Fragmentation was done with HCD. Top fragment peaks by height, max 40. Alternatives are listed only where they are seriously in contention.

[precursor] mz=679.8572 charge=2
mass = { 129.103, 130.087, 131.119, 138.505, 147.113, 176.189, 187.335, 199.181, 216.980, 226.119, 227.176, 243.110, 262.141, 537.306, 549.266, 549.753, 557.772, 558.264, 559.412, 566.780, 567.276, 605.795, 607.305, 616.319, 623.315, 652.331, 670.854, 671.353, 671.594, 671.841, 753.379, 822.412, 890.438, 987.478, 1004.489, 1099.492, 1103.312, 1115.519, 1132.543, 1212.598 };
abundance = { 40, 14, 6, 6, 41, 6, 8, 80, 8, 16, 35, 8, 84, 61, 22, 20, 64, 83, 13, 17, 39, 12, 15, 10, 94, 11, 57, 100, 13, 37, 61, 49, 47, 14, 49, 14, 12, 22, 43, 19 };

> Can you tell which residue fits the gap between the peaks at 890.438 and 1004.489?
The distance between the peaks is 114.051, which fits the residue mass of asparagine (N), 114.043.

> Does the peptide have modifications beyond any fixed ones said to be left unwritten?
No, none to report.

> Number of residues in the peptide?
It contains 11 residues.

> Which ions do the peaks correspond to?
parent-NH3^2 671.353
y(10)^2 623.315
y(2) 262.141
y(9)-NH3^2 558.264
a(2) 199.181
y(9)-H2O^2 557.772
y(6) 753.379
y(4) 537.306
parent-H2O^2 670.854
b(7) 822.412
y(8) 1004.489
y(7) 890.438
y(9) 1132.543
y(1) 147.113
y(1)-H2O 129.103
b(2) 227.176
y(9)-NH3 1115.519
b(10) 1212.598
y(9)^2 566.780
y(1)-NH3 130.087
y(5) 652.331
internal QN 243.110

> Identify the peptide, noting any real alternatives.
ILQNHTDFKDK
Assignment confidence: 0.99
Other candidates: none in contention

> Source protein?
Histone-arginine methyltransferase CARM1 (CARM1, Q86X55), residues 176 to 186.